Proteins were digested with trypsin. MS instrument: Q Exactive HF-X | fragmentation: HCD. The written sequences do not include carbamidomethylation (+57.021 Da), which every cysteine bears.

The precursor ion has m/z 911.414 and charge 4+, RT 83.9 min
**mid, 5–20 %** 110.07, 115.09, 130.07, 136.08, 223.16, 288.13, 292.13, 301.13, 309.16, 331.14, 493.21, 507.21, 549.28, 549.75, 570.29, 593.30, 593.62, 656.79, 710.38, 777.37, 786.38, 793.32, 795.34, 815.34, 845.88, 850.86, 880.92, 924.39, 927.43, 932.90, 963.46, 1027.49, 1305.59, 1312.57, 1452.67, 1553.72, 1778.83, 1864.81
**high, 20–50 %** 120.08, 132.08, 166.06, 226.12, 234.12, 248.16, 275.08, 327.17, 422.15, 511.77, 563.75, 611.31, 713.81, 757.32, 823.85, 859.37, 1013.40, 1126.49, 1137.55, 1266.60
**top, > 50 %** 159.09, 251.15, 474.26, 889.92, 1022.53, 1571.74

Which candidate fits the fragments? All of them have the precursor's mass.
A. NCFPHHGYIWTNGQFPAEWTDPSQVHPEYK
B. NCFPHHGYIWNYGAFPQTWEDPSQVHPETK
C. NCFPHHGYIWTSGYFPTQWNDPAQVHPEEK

B, i.e. NCFPHHGYIWNYGAFPQTWEDPSQVHPETK.

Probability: 0.99
Peak labels:
110.07,imm H
120.08,imm F
136.08,imm Y
159.09,imm W
226.12,internal-PQ
248.16,y2
275.08,b2
288.13,internal-TW
292.13,internal-YGA
301.13,internal-WN
309.16,internal-PQT-H2O
327.17,internal-PQT
422.15,b3
474.26,y4
507.21,b8^2
511.77,y9^2
549.28,internal-PSQVH
563.75,b9^2
593.30,y5-H2O
593.62,y15^3
611.31,y5
656.79,b10^2
710.38,y6
713.81,b11^2
757.32,internal-PQTWED
777.37,y13^2
793.32,b6
795.34,b12^2
815.34,b13-NH3^2
823.85,b13^2
850.86,b14-NH3^2
859.37,b14^2
880.92,y15-H2O^2
889.92,y15^2
924.39,b15-NH3^2
932.90,b15^2
963.46,y16^2
1013.40,b8
1022.53,y9
1027.49,y18^2
1126.49,b9
1137.55,y10
1266.60,y11
1312.57,b10
1452.67,y12
1553.72,y13
1778.83,y15
1864.81,b15